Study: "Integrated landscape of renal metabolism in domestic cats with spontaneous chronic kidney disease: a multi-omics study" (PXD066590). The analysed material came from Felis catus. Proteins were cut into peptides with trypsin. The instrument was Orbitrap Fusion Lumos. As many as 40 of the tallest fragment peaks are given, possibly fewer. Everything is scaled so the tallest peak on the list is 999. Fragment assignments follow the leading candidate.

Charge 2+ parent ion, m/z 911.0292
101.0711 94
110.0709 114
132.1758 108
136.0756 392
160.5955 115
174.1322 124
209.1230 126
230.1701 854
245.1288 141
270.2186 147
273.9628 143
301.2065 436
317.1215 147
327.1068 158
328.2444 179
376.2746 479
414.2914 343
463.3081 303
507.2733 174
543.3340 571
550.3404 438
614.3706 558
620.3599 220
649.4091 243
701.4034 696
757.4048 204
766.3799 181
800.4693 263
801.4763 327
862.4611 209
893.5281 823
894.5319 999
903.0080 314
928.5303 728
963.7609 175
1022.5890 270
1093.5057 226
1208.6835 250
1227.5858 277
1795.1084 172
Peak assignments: y(1)+ +K[TMT6plex] = 376.27; y(2)+ +S = 463.31; y(3)+ +S = 550.34; y(4)+ +V = 649.41; y(6)+ +PF = 893.53; b(1)+ +[TMT6plex]-A = 301.21; b(2)+ +L = 414.29; b(3)+ +E = 543.33; b(4)+ +A = 614.37; b(5)+ +S = 701.40; b(6)+ +V = 800.47; b(7)+ +Q = 928.53; int(PF) = 245.13; Q immonium = 101.07; tag ion = 230.17
Proposed peptides: {"[TMT6plex]-ALEASVQPFVSSK[TMT6plex]": 0.99}
Mods: a TMT 6/10/11-plex tag on the N-terminus and a TMT 6/10/11-plex tag on K13; Calculated mass: 1820.0449 Da; Error: -0.6 ppm; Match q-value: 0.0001; Organism: Felis catus; Observed mass: 1820.044 Da; Residues whose order the peaks leave open: P8-F9